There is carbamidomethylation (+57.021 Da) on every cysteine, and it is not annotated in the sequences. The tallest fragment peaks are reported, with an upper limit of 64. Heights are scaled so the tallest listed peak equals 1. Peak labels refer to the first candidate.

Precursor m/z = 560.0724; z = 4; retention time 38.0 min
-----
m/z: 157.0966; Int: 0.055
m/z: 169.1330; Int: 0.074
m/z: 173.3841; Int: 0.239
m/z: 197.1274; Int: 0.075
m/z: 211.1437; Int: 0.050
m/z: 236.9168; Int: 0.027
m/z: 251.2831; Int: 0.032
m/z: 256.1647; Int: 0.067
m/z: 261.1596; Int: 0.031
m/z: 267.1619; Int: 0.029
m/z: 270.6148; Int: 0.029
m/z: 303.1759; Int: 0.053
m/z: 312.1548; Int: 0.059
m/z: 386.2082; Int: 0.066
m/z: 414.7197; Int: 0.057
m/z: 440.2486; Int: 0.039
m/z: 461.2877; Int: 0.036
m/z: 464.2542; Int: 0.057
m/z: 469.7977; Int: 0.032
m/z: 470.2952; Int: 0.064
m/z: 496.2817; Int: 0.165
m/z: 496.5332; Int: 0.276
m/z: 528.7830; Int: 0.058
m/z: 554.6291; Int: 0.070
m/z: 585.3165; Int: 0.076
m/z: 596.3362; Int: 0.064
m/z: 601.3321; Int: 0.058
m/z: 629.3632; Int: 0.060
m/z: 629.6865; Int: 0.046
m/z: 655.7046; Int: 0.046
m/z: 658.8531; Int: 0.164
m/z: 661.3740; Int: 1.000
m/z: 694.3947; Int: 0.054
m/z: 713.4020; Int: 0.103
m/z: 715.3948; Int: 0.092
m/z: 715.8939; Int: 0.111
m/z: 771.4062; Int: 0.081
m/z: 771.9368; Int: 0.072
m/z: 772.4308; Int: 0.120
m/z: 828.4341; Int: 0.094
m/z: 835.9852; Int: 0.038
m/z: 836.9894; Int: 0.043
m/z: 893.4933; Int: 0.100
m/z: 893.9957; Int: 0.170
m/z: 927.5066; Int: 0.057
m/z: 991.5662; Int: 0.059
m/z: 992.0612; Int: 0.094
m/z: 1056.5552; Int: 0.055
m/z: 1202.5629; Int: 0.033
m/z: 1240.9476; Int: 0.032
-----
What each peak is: b_2 = 157.0966; internal VP-CO = 169.1330; internal VP = 197.1274; b_3 = 256.1647; internal LF = 261.1596; y_2 = 303.1759; internal PVD = 312.1548; y_6 2+ = 386.2082; y_7 2+ = 414.7197; internal PVDK = 440.2486; b_9 2+ = 461.2877; y_8 2+ = 464.2542; internal DKIL = 470.2952; y_17 4+ = 496.2817; y_17 4+ isotope = 496.5332; y_9 2+ = 528.7830; y_10 2+ = 585.3165; y_11 2+ = 658.8531; y_17 3+ = 661.3740; y_18 3+ = 694.3947; y_19 3+ = 713.4020; y_12 2+ = 715.3948; y_12 2+ isotope = 715.8939; y_6 = 771.4062; y_13 2+ = 771.9368; y_7 = 828.4341; y_14 2+ = 835.9852; y_15 2+ = 893.4933; y_15 2+ isotope = 893.9957; y_8 = 927.5066; y_17 2+ = 991.5662; y_17 2+ isotope = 992.0612; y_9 = 1056.5552
Peptide candidates: {"VGVPVDKILFIEVGPNKEQR": "confident, 99%"}
PTMs: none | Molecular formula: C102H169N27O29 | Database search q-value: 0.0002 | Organism: Ferrimicrobium acidiphilum | Order taken from the database: P4-V5, P15-E18, Q19-R20

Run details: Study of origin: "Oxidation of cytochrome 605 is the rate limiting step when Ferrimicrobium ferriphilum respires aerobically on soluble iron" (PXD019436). Sample: Ferrimicrobium acidiphilum DSM 19497. Conditions of this sample: strain: DSM 19497; material: cells. The peptides come from proteins digested with trypsin. Recorded with HCD fragmentation (instrument: Orbitrap Fusion).